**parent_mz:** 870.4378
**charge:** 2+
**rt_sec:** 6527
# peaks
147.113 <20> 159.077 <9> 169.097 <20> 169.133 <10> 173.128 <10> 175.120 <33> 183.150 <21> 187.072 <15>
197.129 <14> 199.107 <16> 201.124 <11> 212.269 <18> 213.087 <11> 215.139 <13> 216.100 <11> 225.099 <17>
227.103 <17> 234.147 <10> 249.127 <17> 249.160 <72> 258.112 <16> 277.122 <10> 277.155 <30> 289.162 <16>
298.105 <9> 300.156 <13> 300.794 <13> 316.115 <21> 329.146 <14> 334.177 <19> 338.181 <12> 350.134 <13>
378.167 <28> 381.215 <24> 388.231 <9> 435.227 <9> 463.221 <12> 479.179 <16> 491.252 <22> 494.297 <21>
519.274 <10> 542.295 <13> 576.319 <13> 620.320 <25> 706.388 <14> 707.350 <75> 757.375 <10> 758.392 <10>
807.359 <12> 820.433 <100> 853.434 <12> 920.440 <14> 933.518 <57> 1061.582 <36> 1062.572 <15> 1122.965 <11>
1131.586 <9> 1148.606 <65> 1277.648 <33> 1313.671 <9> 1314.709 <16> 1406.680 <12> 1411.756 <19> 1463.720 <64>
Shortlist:
1) IYGEESQIISTMVNR (prob. 99%)
Formula: C74H122N20O26S
Error: +2.9 ppm
Explained intensity: 61%
Cleavages seen: 13 of 14
Source protein: NADPH-dependent 3-keto-steroid reductase Hsd3b5 (Hsd3b5, P27364)
Protein positions: 190-204
Precursor neutral mass: 1738.861 Da
Identified fragments: 820.433 = y7+, 707.350 = y6+, 249.160 = a2+, 1148.606 = y10+, 1463.720 = y13+, 933.518 = y8+, 1061.582 = y9+, 1277.648 = y11+, 175.120 = y1+, 277.155 = b2+, 620.320 = y5+, 316.115 = internal-GEE, 334.177 = b3+, 289.162 = y2+, 479.179 = internal-YGEE, 187.072 = internal-GE, 920.440 = b8+, 350.134 = internal-YGE, 1406.680 = y12+, 463.221 = b4+, 807.359 = b7+, 201.124 = internal-IS, 216.100 = internal-SQ, 519.274 = y4+, 173.128 = internal-IS-CO, 388.231 = y3+, 1131.586 = y10-NH3+, 435.227 = a4+, 298.105 = internal-GEE-H2O, 159.077 = internal-GE-CO

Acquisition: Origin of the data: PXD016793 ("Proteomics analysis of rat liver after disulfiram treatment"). Derived from Rattus norvegicus. Recorded for this sample: strain: Sprague-Dawley; material: liver; treatment: disulfiram; dose: 100 mg/kg body weight; medium: standard diet; time: 12 weeks. The proteins were cleaved with trypsin. Which instrument and fragmentation? Q Exactive and HCD.